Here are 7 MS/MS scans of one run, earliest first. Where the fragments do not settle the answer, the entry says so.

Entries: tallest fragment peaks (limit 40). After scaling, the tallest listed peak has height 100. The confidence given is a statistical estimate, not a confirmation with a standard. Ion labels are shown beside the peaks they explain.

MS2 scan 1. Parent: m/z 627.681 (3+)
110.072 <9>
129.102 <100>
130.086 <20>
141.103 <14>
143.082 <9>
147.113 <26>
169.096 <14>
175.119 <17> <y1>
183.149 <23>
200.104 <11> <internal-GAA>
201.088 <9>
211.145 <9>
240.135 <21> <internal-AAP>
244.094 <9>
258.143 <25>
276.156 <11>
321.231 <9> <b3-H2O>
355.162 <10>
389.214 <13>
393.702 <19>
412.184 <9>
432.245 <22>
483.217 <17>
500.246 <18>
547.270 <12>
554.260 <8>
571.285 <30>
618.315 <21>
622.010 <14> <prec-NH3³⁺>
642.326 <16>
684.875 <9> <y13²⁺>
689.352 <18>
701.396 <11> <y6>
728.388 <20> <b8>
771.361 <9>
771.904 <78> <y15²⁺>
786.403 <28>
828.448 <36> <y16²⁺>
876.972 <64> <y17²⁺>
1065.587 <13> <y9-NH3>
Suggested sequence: KPLSSSGAAPQRPISTQR
Reliability: 90%
Alternative assignments: nothing close
Modifications: none; Backbone bonds with an ion: 7 of 17

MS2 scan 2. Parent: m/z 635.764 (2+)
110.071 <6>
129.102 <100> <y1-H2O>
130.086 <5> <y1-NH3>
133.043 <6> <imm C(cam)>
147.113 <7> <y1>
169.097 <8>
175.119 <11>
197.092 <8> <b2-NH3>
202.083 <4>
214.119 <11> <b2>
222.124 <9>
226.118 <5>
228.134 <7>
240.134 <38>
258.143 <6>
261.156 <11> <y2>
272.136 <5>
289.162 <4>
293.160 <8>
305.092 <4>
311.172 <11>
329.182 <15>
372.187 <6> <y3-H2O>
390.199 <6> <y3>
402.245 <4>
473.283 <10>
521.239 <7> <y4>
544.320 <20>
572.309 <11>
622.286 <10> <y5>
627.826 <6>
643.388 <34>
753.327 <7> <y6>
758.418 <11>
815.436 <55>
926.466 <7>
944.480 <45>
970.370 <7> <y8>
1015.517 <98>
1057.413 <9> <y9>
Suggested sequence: VNSGC(cam)MTMENK
Reliability: 90%
Alternative assignments: nothing close
Modifications: carbamidomethylation on C5; Backbone bonds with an ion: 8 of 10

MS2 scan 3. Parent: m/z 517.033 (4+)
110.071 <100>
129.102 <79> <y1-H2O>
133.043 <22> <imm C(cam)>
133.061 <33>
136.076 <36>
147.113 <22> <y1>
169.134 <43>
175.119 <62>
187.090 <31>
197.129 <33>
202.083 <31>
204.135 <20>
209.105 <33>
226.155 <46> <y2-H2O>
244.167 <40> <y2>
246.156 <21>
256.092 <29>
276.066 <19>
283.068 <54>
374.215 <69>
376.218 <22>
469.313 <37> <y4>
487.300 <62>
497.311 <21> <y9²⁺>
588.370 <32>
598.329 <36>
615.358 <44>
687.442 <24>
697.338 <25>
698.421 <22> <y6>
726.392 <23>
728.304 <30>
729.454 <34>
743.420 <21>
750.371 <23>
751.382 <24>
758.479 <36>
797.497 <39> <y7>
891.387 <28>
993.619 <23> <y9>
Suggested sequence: IKELNNAC(cam)EPVVTQPKPK
Reliability: 90%
Alternative assignments: nothing close
Modifications: carbamidomethylation on C8; Backbone bonds with an ion: 6 of 17

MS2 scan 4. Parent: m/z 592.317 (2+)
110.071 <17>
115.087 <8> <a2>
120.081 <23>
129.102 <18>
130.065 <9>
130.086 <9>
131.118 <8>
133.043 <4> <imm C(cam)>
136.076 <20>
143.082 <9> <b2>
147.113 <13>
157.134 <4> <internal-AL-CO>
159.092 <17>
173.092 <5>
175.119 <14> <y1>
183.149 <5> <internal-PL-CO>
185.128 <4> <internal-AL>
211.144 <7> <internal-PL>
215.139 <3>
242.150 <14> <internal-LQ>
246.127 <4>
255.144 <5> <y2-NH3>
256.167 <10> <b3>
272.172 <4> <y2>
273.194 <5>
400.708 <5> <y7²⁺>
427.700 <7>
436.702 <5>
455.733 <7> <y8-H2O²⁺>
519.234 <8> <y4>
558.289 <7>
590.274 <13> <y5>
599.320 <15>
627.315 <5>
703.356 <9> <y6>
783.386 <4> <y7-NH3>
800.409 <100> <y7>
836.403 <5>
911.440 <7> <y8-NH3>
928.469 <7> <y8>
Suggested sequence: AALQPLASC(cam)PR
Reliability: 99%
Alternative assignments: nothing close
Modifications: carbamidomethylation on C9; Backbone bonds with an ion: 8 of 10

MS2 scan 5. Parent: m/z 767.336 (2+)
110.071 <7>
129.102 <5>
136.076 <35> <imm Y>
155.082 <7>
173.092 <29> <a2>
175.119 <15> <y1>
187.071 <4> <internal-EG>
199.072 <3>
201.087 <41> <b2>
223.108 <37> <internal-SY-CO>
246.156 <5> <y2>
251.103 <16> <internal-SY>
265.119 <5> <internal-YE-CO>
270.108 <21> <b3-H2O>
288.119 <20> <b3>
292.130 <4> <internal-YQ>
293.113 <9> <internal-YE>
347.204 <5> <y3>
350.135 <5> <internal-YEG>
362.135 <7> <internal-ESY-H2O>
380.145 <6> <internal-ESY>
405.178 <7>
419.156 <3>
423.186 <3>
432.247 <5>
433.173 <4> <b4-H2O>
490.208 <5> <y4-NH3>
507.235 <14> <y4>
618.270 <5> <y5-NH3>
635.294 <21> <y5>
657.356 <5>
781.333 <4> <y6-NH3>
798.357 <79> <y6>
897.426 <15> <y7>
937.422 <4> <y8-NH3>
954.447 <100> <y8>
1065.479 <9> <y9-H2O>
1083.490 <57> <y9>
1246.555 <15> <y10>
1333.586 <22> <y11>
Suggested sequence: AESYEGVYQC(cam)TAR
Reliability: 99%
Alternative assignments: nothing close
Modifications: carbamidomethylation on C10; Backbone bonds with an ion: 11 of 12

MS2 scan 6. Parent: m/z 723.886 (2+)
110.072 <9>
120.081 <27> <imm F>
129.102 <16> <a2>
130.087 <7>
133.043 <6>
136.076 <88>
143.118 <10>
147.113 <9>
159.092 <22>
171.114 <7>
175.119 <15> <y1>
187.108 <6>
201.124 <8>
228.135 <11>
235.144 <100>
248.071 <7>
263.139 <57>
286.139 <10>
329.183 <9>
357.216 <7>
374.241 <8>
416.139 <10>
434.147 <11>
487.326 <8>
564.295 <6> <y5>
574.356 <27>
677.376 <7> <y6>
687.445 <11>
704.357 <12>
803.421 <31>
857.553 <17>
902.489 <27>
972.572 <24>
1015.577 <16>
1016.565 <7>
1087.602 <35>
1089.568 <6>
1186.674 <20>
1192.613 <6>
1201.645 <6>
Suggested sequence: GVVSAEQVIAGFNR
Reliability: 60%
Alternative assignments: nothing close

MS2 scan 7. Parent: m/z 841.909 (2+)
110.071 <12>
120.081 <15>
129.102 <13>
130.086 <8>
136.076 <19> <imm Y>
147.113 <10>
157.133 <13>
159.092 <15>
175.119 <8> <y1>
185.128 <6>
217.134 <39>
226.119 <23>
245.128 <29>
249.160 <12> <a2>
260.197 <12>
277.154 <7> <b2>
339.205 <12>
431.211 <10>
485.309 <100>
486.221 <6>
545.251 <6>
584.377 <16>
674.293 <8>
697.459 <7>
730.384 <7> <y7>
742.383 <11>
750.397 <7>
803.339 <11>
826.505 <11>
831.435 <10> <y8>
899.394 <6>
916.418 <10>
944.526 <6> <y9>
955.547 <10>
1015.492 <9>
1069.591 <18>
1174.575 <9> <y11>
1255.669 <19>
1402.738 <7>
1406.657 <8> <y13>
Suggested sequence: YLTMDDLTAALEGNR
Reliability: 90%
Alternative assignments: nothing close
Modifications: none; Backbone bonds with an ion: 6 of 14
Further peaks fit a co-eluting peptide: ALPFWNEEIVPQIK [z=2] - y1 147.113, b2 185.128, y2 260.197, y4 485.309, y5 584.377, y6 697.459, y7 826.505, y8 955.547, y9 1069.591, y10 1255.669, y11 1402.738

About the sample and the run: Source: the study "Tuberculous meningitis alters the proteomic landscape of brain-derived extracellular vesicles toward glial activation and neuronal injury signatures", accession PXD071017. This one is from Oryctolagus cuniculus. Brain-derived extracellular vesicles were isolated from young rabbits with tuberculous meningitis (Mycobacterium tuberculosis infection) and from age-matched uninfected controls. Label-free proteomics compared the EV protein content between infected and uninfected animals, with 5 animals per group. Brain tissue EVs isolated by differential centrifugation and size exclusion chromatography; SDS solubilization, trypsin/LysC digestion, C18 desalting; nanoLC-MS/MS on Orbitrap Exploris 240, 110 min gradient, label-free. The sample: material: brain-derived extracellular vesicles. The proteins were cleaved with trypsin. Instrument of acquisition: Orbitrap Exploris 240.